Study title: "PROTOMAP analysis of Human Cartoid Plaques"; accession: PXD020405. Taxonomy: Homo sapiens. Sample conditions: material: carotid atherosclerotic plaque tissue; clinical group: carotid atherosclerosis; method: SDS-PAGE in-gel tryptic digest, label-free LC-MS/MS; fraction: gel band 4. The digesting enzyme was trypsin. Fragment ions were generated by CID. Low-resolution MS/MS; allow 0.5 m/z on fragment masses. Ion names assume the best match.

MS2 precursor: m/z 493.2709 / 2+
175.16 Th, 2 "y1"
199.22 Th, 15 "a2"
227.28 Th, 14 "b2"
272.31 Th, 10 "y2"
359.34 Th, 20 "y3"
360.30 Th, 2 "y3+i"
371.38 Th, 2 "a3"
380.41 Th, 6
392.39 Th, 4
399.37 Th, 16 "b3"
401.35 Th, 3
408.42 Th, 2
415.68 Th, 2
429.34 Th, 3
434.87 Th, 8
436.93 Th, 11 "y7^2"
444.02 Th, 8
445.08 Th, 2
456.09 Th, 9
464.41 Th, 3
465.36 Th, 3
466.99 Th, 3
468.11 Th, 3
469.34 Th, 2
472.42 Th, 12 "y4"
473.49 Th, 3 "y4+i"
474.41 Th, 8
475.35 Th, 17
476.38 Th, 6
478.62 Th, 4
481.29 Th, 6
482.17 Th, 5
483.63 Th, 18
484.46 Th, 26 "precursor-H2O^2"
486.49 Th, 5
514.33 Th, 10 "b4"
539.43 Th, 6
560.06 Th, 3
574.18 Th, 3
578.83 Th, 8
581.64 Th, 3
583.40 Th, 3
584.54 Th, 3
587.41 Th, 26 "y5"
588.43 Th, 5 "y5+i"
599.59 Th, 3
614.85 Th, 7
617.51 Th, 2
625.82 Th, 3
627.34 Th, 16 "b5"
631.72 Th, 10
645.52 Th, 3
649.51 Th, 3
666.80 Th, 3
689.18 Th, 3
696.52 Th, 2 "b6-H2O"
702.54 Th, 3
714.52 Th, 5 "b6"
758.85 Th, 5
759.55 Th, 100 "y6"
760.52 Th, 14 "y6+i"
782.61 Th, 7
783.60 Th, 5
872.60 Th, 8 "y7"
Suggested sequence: ILD(cam)DLSPR [fairly confident, 90%]
Mods: carbamidomethylation on D3 | Formula: C42H72N12O15 | Monoisotopic mass: 984.5240 Da | Error: +3.3 ppm | Cleavages seen: 7 of 7 | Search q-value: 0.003 | Protein: Inter-alpha-trypsin inhibitor heavy chain H4 (ITIH4, Q14624) | Residues: 300-307 | Protein's organism: Homo sapiens